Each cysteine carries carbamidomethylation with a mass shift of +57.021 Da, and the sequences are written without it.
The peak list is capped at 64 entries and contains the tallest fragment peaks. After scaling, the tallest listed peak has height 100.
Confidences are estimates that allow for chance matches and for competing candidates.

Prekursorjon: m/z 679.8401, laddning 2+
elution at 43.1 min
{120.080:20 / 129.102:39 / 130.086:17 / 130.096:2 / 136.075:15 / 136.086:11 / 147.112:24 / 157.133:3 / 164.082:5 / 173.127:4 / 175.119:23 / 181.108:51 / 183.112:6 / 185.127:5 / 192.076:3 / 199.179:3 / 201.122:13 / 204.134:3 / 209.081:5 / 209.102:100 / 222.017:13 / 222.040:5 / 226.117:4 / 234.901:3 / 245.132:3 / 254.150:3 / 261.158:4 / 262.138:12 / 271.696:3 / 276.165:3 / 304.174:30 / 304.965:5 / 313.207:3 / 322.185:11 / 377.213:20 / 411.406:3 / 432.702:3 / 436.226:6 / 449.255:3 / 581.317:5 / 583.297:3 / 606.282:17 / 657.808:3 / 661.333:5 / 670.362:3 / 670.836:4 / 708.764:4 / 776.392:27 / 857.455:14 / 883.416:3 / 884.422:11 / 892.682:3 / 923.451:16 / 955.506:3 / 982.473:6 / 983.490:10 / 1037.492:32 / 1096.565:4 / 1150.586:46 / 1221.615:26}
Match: HALNFGIGGDTTR (prob. 99%)
Modified residues: none
Molecular formula: C58H91N19O19
Intensity explained: 61%
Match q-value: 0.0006
Species: Mus musculus
Cleavage: one end was not made by the enzyme
Residues the ladder does not order: G6-I7, G8-D10
Interpreted peaks: 209.102 -> b2 | 181.108 -> a2 | 1150.586 -> y11 | 1037.492 -> y10 | 304.174 -> b3-H2O | 776.392 -> y8 | 1221.615 -> y12 | 175.119 -> y1 | 120.080 -> imm F | 377.213 -> y3 | 606.282 -> y6 | 923.451 -> y9 | 322.185 -> b3 | 436.226 -> b4 | 982.473 -> b10 | 185.127 -> AL internal | 670.836 -> p-H2O^2 | 157.133 -> AL-CO internal | 583.297 -> b5 | 276.165 -> y2

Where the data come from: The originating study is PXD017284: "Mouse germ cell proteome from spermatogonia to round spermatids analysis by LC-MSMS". In terms of species, the sample is from Mus musculus. Sample conditions: material: male germ cells; fraction: fraction 3. Protein cleavage by trypsin. Fragment spectra were generated by HCD and measured on Q Exactive HF.